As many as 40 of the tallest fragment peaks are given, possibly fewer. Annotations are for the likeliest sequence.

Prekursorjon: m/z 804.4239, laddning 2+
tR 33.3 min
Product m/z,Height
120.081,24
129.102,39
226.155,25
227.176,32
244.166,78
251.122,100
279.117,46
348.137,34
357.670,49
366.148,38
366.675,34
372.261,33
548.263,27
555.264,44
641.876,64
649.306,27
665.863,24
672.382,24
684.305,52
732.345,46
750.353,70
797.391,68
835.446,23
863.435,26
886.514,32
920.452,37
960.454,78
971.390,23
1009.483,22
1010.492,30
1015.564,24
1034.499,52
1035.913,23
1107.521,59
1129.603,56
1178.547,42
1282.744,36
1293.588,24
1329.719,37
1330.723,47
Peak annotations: 244.166 (y2 +PK), 372.261 (y3 +K), 672.382 (y5 +NW), 886.514 (y7 +TI), 1015.564 (y8 +E), 1129.603 (y9 +N), 1329.719 (y11 +SL), 279.117 (b2 +MF), 366.148 (b3 +S), 129.102 (y1-H2O), 226.155 (y2-H2O), 348.137 (b3-H2O), 251.122 (a2), 120.081 (F immonium), 1330.723 (y11 13C)
Hits: {"MFSLNETINWKPK": "good"}
Error: +9.6 ppm
Intensity explained: 39%
Bonds covered: 8 of 12
Taxon: Cellulophaga lytica

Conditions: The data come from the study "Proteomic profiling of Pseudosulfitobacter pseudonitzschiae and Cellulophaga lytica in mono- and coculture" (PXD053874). The study covers Cellulophaga lytica and Pseudosulfitobacter pseudonitzschiae. Proteolysis was carried out with trypsin. Instrument used: Orbitrap Exploris 480. Fragmentation used: HCD.